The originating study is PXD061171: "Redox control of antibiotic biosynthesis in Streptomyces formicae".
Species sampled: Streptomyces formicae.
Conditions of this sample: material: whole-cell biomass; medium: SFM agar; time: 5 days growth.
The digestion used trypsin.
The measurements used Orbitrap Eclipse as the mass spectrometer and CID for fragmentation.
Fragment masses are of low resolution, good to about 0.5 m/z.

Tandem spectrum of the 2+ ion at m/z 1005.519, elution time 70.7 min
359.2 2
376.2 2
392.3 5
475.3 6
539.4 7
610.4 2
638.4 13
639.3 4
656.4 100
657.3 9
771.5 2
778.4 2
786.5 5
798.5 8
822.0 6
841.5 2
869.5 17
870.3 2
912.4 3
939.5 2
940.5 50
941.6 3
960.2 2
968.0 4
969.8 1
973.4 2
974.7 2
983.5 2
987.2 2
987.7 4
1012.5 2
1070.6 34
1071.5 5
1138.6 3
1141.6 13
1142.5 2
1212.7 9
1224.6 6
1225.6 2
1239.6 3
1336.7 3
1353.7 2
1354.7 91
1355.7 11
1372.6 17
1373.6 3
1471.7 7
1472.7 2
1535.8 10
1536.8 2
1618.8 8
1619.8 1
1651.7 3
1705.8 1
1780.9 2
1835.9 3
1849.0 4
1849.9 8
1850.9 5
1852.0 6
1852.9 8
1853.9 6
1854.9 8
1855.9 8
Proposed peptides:
* (tmtpro)-SFVC(cam)AAPTTDPAELAR (confidence 0.99)
Molecular formula: C81[13C]7H141N21[15N]2O28S
Monoisotopic mass: 2009.0213 Da
Intensity explained: 76%
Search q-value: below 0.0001
Protein match: Thymidylate kinase (KY5_5111, A0A291QEJ7)
Organism: Streptomyces formicae
Residues the ladder does not order: P11-E13, L14-A15
Fragment assignments: 359.2 y3, 392.3 b1, 539.4 b2, 610.4 a3, 638.4 b3, 656.4 y6, 657.3 y6 isotope, 771.5 y7, 798.5 b4, 841.5 a5, 869.5 b5, 870.3 b5 isotope, 912.4 a6, 940.5 b6, 941.6 b6 isotope, 973.4 y9, 1070.6 y10, 1071.5 y10 isotope, 1138.6 b8, 1141.6 y11, 1142.5 y11 isotope, 1212.7 y12, 1239.6 b9, 1336.7 b10-H2O, 1354.7 b10, 1372.6 y13, 1373.6 y13 isotope, 1471.7 y14, 1472.7 y14 isotope, 1618.8 y15, 1619.8 y15 isotope, 1651.7 b13, 1835.9 b15